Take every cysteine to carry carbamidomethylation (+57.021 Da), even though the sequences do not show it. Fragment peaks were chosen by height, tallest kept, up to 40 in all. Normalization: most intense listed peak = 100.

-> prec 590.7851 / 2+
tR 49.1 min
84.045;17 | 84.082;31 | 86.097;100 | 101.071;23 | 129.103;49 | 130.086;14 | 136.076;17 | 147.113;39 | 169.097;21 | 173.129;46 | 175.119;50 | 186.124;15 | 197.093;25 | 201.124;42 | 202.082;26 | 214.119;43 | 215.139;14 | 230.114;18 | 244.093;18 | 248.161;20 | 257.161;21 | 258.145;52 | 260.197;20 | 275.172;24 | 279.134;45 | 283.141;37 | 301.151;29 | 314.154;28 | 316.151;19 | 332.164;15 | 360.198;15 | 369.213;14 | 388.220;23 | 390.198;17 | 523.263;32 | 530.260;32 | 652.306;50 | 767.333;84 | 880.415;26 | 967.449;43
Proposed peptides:
#1 VNSIDEYANR | 0.99
Modifications: none | Chemical formula: C49H77N15O19 | Calculated mass: 1179.5520 Da | Matched intensity: 57% | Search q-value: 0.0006 | Observed mass: 1179.556 Da
Fragment matches: 84.045 [imm E-H2O]; 86.097 [imm L/I]; 136.076 [imm Y]; 173.129 [int(SI-CO)]; 175.119 [y1]; 186.124 [a2]; 197.093 [b2-NH3]; 201.124 [int(SI)]; 202.082 [int(NS)]; 214.119 [b2]; 283.141 [b3-H2O]; 301.151 [b3]; 316.151 [int(SID)]; 360.198 [y3]; 523.263 [y4]; 652.306 [y5]; 767.333 [y6]; 880.415 [y7]; 967.449 [y8]

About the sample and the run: Cleaved with trypsin. Acquisition details: instrument Q Exactive, fragmentation HCD.